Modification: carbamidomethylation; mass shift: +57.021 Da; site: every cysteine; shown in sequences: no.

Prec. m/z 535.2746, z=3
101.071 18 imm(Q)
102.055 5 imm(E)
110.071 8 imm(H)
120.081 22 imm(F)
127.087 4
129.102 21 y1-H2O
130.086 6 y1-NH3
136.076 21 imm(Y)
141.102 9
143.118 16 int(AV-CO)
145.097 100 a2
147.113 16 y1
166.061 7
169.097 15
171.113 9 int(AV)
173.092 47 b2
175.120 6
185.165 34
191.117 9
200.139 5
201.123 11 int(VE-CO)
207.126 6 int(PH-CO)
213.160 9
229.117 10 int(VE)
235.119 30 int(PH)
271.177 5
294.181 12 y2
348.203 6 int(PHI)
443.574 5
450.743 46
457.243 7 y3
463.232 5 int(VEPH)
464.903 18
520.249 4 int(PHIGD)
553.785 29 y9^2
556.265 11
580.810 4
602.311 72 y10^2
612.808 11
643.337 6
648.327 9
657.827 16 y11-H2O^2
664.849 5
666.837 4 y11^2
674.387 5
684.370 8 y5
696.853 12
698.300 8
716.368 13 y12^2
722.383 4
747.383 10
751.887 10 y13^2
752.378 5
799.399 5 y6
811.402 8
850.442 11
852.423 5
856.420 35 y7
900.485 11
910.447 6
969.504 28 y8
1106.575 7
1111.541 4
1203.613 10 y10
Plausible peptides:
* TAVEPHIGDVQYFK [99%]
Intensity explained: 66%
Bond coverage: 12 of 13
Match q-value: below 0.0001

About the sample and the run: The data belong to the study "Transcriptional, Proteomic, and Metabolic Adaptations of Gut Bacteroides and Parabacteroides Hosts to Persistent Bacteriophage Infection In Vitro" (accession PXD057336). Peptides were generated by digestion with trypsin. Mass spectrometer Orbitrap Exploris 480, fragmentation HCD.